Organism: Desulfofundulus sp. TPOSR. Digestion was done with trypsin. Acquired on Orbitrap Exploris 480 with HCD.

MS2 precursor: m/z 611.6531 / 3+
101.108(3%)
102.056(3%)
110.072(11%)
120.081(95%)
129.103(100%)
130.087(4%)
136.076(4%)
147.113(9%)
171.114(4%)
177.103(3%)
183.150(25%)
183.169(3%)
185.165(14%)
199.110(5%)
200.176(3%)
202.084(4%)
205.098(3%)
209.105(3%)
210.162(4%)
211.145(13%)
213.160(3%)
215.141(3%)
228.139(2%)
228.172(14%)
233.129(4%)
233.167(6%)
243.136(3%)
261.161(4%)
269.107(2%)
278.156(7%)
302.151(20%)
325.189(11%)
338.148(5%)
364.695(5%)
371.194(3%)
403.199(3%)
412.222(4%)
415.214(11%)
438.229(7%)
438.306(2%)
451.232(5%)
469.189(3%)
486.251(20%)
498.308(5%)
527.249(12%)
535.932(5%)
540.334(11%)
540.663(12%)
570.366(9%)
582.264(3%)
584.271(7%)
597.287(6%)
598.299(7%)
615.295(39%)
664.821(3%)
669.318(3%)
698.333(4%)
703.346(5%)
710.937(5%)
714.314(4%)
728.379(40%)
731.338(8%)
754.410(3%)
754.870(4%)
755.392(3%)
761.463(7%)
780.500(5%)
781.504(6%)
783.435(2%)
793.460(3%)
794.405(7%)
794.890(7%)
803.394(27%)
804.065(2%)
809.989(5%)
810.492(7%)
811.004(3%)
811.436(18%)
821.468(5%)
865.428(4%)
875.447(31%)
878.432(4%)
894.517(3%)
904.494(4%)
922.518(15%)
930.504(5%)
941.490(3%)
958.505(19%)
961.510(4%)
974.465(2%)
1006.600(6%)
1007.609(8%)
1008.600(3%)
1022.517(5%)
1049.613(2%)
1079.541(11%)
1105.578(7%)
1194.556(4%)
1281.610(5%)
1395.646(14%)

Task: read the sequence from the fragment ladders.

The precursor m/z of 611.6531 at charge 3+ translates to a neutral mass of 1831.937 Da.

Reading the y ions from the C-terminus, with water plus a proton (19.018) as the start:
y1 147.113: +128.095 = K
y2 278.156: +131.043 = M
y3 415.214: +137.058 = H
y4 486.251: +71.037 = A
y5 615.295: +129.044 = E
y6 728.379: +113.084 = L/I
y7 875.447: +147.068 = F
y8 1022.517: +147.070 = F
y9 1079.541: +57.024 = G
y10 1194.556: +115.015 = D
y12 1395.646: +201.090 = a gap that may be N + S (this step gives no order)
Between the last y ion and the whole peptide (MH+): 437.30 = unidentified residues

Beginning at a proton (1.007), read the b ions from the N-terminus:
b2 228.172: +227.165 = a gap that may be K + V (this step gives no order)
b4 438.306: +210.134 = a gap that may be L/I + P (this step gives no order)
b ion 754.410: +316.104 = unidentified residues
b ion 811.436: +57.026 = G
b ion 958.505: +147.069 = F
b ion 1105.578: +147.073 = F

Reading, N- to C-terminus: <227.165><210.134><201.090>DGFFLEAHMK (unresolved stretches are given as masses). Leu and Ile weigh the same, so both are written L.

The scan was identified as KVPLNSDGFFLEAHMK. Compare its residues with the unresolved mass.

227.165: KV, 227.163 by calculation
210.134: PL, 210.137 by calculation
201.090: NS, 201.075 by calculation
The whole peptide comes to 1831.929 Da, against 1831.937 measured.

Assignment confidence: almost certain, 99%
Labelled peaks:
  129.103 y1-H2O
  120.081 imm F
  728.379 y6
  615.295 y5
  875.447 y7
  803.394 y14²⁺
  486.251 y4
  958.505 b9
  811.436 b8
  228.172 b2
  1395.646 y12
  211.145 b2-NH3
  527.249 int(PLNSD)
  415.214 y3
  110.072 imm H
  1079.541 y9
  325.189 int(PLN)
  147.113 y1
  438.229 y7²⁺
  1105.578 b10
  584.271 int(PLNSDG)
  794.890 y14-NH3²⁺
  794.405 b8-NH3
  278.156 y2
  597.287 y5-H2O
  233.167 int(FL-CO)
  338.148 int(EAH)
  451.232 int(LEAH)
  364.695 y6²⁺
  535.932 y14³⁺
  1281.610 y11
  930.504 a9
  1022.517 y8
  698.333 y12²⁺
  1194.556 y10
  210.162 b2-H2O
  754.870 y13²⁺
  412.222 int(PLNS)
  261.161 int(FL)
  130.087 y1-NH3
  202.084 int(NS)
  215.141 int(LE-CO)
  754.410 b7
  209.105 int(AH)
  469.189 int(EAHM)
  941.490 b9-NH3
  102.056 imm E
  177.103 int(GF-CO)
  200.176 a2
  101.108 a1
  205.098 int(GF)
  243.136 int(LE)
  269.107 int(HM)
  783.435 a8
  438.306 b4